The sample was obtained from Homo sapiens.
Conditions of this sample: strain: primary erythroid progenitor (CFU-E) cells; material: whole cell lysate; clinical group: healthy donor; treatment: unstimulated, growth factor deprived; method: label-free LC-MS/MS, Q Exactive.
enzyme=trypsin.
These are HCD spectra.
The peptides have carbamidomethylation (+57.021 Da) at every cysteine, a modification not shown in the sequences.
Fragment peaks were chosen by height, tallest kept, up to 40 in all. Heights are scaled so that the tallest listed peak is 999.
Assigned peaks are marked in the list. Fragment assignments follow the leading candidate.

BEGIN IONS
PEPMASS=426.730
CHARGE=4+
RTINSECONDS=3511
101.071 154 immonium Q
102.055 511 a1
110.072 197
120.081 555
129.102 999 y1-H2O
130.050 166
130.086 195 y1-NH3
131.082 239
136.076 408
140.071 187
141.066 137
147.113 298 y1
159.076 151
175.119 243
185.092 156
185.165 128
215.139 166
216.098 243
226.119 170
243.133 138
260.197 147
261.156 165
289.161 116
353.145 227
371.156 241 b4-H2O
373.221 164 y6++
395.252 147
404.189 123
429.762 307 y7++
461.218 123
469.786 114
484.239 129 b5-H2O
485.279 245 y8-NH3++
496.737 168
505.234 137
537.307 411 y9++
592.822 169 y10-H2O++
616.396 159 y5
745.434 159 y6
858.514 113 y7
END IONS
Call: ETGTLESQLEANKRK (90%)
Mods: none | Elemental formula: C70H122N22O27 | Monoisotopic mass: 1702.8850 Da | Bonds covered: 5 of 14 | Protein match: Spectrin alpha chain, erythrocytic 1 (SPTA1, P02549) | Location: 2188-2202 | Organism: Homo sapiens | Measured neutral mass: 1702.891 Da | Stretches of unproven order: E1-E6, S7-Q8, A11-R14